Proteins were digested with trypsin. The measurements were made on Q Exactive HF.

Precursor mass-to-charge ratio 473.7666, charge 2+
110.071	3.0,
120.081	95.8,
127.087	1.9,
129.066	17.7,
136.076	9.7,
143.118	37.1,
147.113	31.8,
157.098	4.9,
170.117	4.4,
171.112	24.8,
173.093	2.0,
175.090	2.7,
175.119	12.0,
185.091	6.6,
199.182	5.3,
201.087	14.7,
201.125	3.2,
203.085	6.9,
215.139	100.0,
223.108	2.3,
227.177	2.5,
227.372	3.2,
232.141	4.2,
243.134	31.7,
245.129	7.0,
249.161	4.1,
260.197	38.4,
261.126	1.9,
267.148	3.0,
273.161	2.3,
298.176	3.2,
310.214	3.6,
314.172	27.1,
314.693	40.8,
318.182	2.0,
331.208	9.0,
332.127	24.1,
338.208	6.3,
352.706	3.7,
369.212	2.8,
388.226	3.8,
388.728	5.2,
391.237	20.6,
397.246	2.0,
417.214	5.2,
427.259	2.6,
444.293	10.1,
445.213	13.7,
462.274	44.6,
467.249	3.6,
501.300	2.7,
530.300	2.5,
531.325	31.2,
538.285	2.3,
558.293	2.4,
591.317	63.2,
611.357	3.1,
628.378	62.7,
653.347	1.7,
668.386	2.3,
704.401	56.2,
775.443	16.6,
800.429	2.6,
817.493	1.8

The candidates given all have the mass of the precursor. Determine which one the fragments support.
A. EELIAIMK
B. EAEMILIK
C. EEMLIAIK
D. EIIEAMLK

Option D, EIIEAMLK.

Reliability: 99%
Peak labels:
147.113 y1
260.197 y2
391.237 y3
462.274 y4
591.317 y5
704.401 y6
352.706 y6 2+
817.493 y7
243.134 b2
800.429 b7
338.208 b3-H2O
467.249 b4-H2O
538.285 b5-H2O
215.139 a2
173.093 internal-EA-CO
175.090 internal-AM-CO
199.182 internal-II-CO
201.087 internal-EA
203.085 internal-AM
227.177 internal-II
314.172 internal-IEA
332.127 internal-EAM
445.213 internal-IEAM